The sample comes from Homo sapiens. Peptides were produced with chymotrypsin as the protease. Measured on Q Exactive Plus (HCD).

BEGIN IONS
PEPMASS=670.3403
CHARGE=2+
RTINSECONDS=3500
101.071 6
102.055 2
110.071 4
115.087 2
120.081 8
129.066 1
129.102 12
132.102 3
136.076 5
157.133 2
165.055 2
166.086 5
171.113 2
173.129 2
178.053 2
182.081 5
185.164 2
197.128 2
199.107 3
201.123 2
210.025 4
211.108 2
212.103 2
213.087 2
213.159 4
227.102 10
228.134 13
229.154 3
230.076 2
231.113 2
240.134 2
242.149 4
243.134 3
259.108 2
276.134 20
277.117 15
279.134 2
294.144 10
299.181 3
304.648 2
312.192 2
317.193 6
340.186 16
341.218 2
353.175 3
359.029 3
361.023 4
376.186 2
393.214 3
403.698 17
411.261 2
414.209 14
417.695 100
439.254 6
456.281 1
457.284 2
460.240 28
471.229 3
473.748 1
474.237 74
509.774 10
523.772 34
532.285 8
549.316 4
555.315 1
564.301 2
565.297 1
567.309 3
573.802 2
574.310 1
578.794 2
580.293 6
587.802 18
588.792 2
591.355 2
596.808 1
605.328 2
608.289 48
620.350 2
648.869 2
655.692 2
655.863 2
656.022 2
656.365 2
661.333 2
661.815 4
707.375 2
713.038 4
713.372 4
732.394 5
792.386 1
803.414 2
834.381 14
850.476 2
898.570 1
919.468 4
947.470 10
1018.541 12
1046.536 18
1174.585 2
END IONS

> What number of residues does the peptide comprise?
The peptide is 12 residues long.

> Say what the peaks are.
immonium Q (101.071); immonium E (102.055); immonium H (110.071); a2 (115.087); immonium F (120.081); y1 (166.086); internal IV-28 (185.164); internal PE-28 (199.107); internal IV (213.159); internal PE (227.102); internal VQ (228.134); internal EI (243.134); y2-18 (276.134); y2-17 (277.117); y2 (294.144); b3 (299.181); b6^2 (304.648); internal PEI (340.186); internal IVQ (341.218); b7^2 (353.175); y3-17 (376.186); y3 (393.214); b4 (414.209); b8^2 (417.695); internal PEIV (439.254); b5 (471.229); b9^2 (474.237); b10^2 (523.772); internal PEIVQ (567.309); b11-18^2 (578.794); a6 (580.293); b11^2 (587.802); b6 (608.289); precursor-18^2 (661.333); y6 (732.394); b8 (834.381); a9 (919.468); b9 (947.470); a10 (1018.541); b10 (1046.536); b11 (1174.585)

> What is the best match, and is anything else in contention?
1) AARN[Deamidated]GHPEIVQF, confident, 98%

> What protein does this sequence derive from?
NAD-capped RNA hydrolase NUDT12 (NUDT12, Q9BQG2), residues 53 to 64.